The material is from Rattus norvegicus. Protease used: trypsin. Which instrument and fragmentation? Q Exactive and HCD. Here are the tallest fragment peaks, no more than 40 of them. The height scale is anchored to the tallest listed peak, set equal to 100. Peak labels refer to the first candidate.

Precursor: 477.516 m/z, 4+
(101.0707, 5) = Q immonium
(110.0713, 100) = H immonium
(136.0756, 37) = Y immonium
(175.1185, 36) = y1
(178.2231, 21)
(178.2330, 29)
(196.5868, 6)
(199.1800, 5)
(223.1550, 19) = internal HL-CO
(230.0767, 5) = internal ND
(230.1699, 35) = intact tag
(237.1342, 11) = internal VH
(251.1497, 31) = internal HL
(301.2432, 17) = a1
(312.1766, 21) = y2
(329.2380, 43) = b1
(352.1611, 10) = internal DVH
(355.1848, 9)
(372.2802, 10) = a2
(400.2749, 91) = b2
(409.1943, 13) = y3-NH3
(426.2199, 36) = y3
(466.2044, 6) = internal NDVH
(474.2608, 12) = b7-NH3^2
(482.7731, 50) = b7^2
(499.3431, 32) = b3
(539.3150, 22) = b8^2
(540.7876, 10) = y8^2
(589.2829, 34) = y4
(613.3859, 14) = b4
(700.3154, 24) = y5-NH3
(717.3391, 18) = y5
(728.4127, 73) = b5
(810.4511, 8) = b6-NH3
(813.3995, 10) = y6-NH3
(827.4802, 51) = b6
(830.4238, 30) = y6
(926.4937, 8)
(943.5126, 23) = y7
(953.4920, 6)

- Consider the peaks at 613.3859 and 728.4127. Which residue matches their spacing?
  It works out to 115.0268, which fits aspartate (D) (residue mass 115.0269).

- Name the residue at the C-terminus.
  R, that is, arginine.

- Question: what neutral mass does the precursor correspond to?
  1906.035 Da, which is the difference m/z − 1.00728 multiplied by 4.

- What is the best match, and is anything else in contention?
  [TMT6plex]-VAVNDVHLLQYNHR (99%)